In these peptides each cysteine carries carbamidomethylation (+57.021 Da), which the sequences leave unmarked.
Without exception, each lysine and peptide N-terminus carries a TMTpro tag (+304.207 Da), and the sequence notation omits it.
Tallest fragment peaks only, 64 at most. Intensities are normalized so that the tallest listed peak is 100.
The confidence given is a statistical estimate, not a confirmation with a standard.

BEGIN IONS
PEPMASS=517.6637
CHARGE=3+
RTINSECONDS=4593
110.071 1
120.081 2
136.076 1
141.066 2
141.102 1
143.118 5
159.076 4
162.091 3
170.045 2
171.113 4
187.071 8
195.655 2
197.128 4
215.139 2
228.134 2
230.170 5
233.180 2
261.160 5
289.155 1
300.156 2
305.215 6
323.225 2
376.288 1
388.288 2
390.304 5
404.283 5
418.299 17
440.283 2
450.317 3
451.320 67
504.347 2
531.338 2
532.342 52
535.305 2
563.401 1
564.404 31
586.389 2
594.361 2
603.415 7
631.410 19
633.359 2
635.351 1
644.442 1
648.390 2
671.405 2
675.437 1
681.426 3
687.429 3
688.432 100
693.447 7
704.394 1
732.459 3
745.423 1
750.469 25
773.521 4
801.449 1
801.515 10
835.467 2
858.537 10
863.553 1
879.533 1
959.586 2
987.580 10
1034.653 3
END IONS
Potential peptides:
#1 INVGIGEIK, probability 0.99
Modified residues: only the fixed ones
Calculated mass: 1549.9689 Da
Error: +0.3 ppm
Protein's organism: Rattus norvegicus
Measured neutral mass: 1549.969 Da
Order taken from the database: none
Explained peaks:
451.32  y1
564.40  y2
693.45  y3
750.47  y4
863.55  y5
418.30  b1
532.34  b2
631.41  b3
688.43  b4
801.52  b5
858.54  b6
987.58  b7
675.44  y3-H2O
732.46  y4-H2O
671.41  b4-NH3
390.30  a1
504.35  a2
603.42  a3
773.52  a5
959.59  a7
143.12  int(GI-CO)
159.08  int(GE-CO)
171.11  int(GI)
187.07  int(GE)
228.13  int(GIG)
300.16  int(IGE)
305.22  intact tag

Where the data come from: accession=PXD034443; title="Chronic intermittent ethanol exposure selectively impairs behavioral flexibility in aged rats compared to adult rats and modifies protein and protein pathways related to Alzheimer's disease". The sample material stems from Rattus norvegicus. The sample: material: hippocampus; time: young adult (8 weeks old at start); tmt mix: ethanol gavage and water gavage rats; fraction: 11. Proteins were subjected to digestion with trypsin. Spectra were acquired on Q Exactive HF.